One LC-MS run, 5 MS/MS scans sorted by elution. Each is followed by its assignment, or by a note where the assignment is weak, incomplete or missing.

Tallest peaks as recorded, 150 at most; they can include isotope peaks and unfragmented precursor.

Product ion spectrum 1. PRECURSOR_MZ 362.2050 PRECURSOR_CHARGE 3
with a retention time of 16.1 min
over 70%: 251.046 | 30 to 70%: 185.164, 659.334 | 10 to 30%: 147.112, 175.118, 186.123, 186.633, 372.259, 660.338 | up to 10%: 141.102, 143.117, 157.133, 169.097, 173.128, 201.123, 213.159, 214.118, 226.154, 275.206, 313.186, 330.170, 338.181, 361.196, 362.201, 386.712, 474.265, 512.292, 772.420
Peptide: NVVIGDDPKK [very high]
Interpreted peaks: y1 at 147.11; y2 at 275.21; y3 at 372.26; y3 2+ at 186.63; y6 at 659.33; y6 2+ at 330.17; y7 at 772.42; y7 2+ at 386.71; b2 at 214.12; b3 at 313.19; a2 at 186.12; precursor 3+ at 362.20; y6 isotope at 660.34

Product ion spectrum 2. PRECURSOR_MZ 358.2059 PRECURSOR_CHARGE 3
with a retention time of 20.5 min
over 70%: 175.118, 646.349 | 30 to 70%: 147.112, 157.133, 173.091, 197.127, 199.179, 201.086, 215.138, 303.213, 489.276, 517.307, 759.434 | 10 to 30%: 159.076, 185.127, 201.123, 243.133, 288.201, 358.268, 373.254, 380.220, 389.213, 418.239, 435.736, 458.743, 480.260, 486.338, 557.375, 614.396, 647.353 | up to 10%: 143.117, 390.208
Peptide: LAEIEVDRK [very high]
Interpreted peaks: y1 at 147.11; y2 at 303.21; y3 at 418.24; y4 at 517.31; y5 at 646.35; y6 at 759.43; y6 2+ at 380.22; y8 2+ at 480.26; b2 at 185.13; y7-H2O 2+ at 435.74; a2 at 157.13; internal AE-CO at 173.09; internal AE at 201.09; internal EI-CO at 215.14; internal EI at 243.13; y5 isotope at 647.35

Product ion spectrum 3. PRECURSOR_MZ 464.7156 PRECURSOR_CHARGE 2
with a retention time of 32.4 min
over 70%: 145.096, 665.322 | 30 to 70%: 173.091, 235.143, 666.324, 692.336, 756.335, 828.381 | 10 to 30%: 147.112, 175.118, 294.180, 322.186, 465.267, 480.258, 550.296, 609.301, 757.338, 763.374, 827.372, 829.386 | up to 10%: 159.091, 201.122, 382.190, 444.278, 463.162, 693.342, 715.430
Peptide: TAM(+15.99)EWFK [very high]
Interpreted peaks: y1 at 147.11; y2 at 294.18; y3 at 480.26; y4 at 609.30; y5 at 756.34; y6 at 827.37; b2 at 173.09; y5-CH4SO at 692.34; y6-CH4SO at 763.37; a2 at 145.10; internal M(+15.99)EW at 463.16; immonium W at 159.09; y5-CH4SO isotope at 693.34; y5 isotope at 757.34

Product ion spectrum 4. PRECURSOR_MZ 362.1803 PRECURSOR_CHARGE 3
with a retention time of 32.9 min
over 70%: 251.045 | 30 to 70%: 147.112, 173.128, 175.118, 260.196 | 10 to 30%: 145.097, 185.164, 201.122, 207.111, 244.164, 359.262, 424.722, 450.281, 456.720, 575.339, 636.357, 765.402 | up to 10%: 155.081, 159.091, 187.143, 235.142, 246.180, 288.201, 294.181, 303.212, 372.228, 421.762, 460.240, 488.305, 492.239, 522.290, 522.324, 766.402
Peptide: TAM(+15.99)EWFKR [very high]
Interpreted peaks: y1 at 175.12; y2 at 303.21; y3 at 450.28; y4 at 636.36; y5 at 765.40; y6 2+ at 456.72; y7 2+ at 492.24; y6-CH4SO 2+ at 424.72; y7-CH4SO 2+ at 460.24; b2-H2O at 155.08; a2 at 145.10; immonium W at 159.09; y5 isotope at 766.40

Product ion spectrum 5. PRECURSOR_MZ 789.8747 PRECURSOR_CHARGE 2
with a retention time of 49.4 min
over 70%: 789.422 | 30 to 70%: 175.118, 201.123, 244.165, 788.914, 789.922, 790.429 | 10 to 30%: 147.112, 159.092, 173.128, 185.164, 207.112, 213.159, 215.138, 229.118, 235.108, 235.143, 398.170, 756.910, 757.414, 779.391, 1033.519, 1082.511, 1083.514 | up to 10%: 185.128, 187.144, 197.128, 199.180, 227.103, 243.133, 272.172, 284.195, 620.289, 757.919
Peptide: no confident match

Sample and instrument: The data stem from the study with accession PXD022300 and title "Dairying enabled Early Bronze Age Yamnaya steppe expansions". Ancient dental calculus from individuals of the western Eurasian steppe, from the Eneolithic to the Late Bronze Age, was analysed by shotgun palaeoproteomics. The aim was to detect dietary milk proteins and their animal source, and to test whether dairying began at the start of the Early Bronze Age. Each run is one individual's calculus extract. Digestion: trypsin. Acquisition instrument: Q Exactive HF.